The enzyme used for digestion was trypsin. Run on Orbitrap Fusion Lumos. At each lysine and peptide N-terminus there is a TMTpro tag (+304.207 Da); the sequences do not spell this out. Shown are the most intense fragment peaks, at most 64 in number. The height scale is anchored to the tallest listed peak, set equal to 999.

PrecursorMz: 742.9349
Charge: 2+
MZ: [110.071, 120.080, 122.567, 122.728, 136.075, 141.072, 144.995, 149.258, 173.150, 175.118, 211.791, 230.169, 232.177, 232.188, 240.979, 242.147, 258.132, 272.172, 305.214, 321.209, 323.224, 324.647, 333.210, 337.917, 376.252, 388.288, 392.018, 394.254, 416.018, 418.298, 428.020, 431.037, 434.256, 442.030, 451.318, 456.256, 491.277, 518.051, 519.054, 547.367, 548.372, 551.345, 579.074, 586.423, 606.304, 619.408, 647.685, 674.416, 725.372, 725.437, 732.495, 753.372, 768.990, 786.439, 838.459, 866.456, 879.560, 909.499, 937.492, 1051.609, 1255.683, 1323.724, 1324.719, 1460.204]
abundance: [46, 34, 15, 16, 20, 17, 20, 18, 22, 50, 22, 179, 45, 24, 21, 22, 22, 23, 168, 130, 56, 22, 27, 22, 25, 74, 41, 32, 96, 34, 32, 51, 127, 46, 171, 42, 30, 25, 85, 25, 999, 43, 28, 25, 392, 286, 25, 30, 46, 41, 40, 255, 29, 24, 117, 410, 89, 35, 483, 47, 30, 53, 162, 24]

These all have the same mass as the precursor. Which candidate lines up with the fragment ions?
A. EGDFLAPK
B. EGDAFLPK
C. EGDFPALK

Pick A, EGDFLAPK.

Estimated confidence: 99%
Marked peaks:
m/z 120.080: immonium F
m/z 305.214: tag ion
m/z 434.256: b(1)
m/z 451.318: y(1)
m/z 491.277: b(2)
m/z 548.372: y(2)
m/z 606.304: b(3)
m/z 619.408: y(3)
m/z 725.372: a(4)
m/z 732.495: y(4)
m/z 753.372: b(4)
m/z 838.459: a(5)
m/z 866.456: b(5)
m/z 879.560: y(5)
m/z 909.499: a(6)
m/z 937.492: b(6)
m/z 1051.609: y(7)